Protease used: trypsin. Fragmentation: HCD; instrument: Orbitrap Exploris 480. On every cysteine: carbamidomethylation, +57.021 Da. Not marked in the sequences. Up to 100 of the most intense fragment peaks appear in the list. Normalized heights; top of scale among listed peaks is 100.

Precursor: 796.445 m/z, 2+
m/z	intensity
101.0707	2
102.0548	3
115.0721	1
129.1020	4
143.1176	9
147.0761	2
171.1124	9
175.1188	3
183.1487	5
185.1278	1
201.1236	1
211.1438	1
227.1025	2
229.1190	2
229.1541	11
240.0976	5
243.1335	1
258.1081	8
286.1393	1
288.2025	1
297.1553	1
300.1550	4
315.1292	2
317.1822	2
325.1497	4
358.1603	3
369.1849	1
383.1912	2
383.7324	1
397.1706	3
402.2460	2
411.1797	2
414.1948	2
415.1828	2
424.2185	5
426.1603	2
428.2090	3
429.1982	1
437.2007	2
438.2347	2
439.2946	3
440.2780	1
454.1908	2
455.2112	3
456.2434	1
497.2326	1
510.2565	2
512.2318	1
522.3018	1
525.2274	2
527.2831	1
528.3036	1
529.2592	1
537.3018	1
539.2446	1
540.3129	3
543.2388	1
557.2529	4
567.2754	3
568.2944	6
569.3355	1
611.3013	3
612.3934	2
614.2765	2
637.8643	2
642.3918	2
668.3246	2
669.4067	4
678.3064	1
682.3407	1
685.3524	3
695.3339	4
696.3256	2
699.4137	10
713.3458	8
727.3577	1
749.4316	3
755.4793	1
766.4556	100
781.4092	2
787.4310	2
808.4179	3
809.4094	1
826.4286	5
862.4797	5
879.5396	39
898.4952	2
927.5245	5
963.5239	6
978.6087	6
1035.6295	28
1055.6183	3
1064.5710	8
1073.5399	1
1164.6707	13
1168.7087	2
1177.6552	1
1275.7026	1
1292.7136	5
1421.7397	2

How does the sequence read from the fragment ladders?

The neutral mass is 1590.875 Da for the 2+ precursor at m/z 796.445.

The y-ion series, read from the C-terminus, with a start of 19.018 (water plus a proton):
y1 175.1188: +156.1010 = R
y2 288.2025: +113.0837 = L/I
y3 402.2460: +114.0435 = N
y? 669.4067: +267.1607 = a gap, not read here
y? 766.4556: +97.0489 = P
y? 879.5396: +113.0840 = L/I
y? 978.6087: +99.0691 = V
y? 1035.6295: +57.0208 = G
y? 1164.6707: +129.0412 = E
Going from the last y ion to the whole peptide (MH+): 427.21 = a gap, not read here

b ions, from the N-terminus, starting at a proton (1.007):
b2 171.1124: +170.1051 = a gap that fits A + V, or G + L/I (order open)
b3 300.1550: +129.0426 = E
b4 428.2090: +128.0540 = Q
b5 557.2529: +129.0439 = E
b6 614.2765: +57.0236 = G
b7 713.3458: +99.0693 = V
b8 826.4286: +113.0828 = L/I

Putting the steps together: [170.1051]EQEGVLP[267.1607]NLR. This is not a full sequence. L = Leu or Ile.

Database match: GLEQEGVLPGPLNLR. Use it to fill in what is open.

- GL: calculated 170.106, observed 170.1051
- GPL: calculated 267.158, observed 267.1607
The peptide's calculated mass is 1590.873 Da.

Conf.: confident
What each peak is:
101.0707 Q immonium
102.0548 E immonium
143.1176 a2
171.1124 b2
175.1188 y1
183.1487 internal LP-CO
211.1438 internal LP
240.0976 internal EQ-H2O
243.1335 internal LE
258.1081 internal EQ
286.1393 internal EGV
288.2025 y2
300.1550 b3
315.1292 internal QEG
383.7324 y7++
402.2460 y3
414.1948 internal QEGV
428.2090 b4
440.2780 y8++
529.2592 a5
539.2446 b5-H2O
557.2529 b5
614.2765 b6
637.8643 y12-H2O++
669.4067 y6
685.3524 a7
695.3339 b7-H2O
696.3256 b7-NH3
713.3458 b7
749.4316 y7-NH3
766.4556 y7
787.4310 p-H2O++
808.4179 b8-H2O
809.4094 b8-NH3
826.4286 b8
879.5396 y8
978.6087 y9
1035.6295 y10
1164.6707 y11
1275.7026 y12-NH3
Probably co-isolated: AVEDLTTYPSILGGR, charge 2, m/z 796.42; its peaks: b4 415.1828, y7 699.4137, y8 862.4797, y9 963.5239, y10 1064.5710, y11 1177.6552